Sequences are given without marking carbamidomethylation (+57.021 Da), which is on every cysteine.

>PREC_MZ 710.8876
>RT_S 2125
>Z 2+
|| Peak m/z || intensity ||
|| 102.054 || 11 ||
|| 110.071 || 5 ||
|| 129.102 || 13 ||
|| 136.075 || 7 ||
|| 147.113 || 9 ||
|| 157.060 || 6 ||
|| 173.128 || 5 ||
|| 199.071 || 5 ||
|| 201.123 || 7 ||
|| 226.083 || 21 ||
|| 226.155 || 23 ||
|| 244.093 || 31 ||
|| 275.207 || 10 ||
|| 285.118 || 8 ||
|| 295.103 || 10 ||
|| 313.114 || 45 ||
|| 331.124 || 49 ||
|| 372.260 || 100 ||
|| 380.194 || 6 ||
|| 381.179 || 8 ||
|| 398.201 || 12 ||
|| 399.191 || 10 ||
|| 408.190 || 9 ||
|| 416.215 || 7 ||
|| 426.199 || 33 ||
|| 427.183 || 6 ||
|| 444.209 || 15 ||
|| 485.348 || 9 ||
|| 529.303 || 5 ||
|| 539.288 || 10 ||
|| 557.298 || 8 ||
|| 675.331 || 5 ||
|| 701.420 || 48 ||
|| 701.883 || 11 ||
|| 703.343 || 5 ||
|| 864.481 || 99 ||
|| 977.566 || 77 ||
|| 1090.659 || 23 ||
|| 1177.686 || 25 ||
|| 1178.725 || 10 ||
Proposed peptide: ENSLLYSEIPKK
Confidence: near certain
Modified residues: none | Calculated mass: 1419.7609 Da | Precursor error: -0.2 ppm | Protein: Dipeptidyl peptidase 9 (DPP9, Q86TI2) | Position in protein: 83-94 | Protein's organism: Homo sapiens
Assignments:
102.054: a1
129.102: y1-H2O
136.075: Y immonium
147.113: y1
173.128: internal SL-CO
201.123: internal SL
226.083: b2-H2O
226.155: internal PK
244.093: b2
275.207: y2
313.114: b3-H2O
331.124: b3
372.260: y3
416.215: a4
426.199: b4-H2O
427.183: b4-NH3
444.209: b4
485.348: y4
539.288: b5-H2O
557.298: b5
701.420: y6
701.883: p-H2O++
864.481: y7
977.566: y8
1090.659: y9
1177.686: y10

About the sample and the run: The sample was taken from Homo sapiens. Digested with trypsin. The fragments were produced by HCD.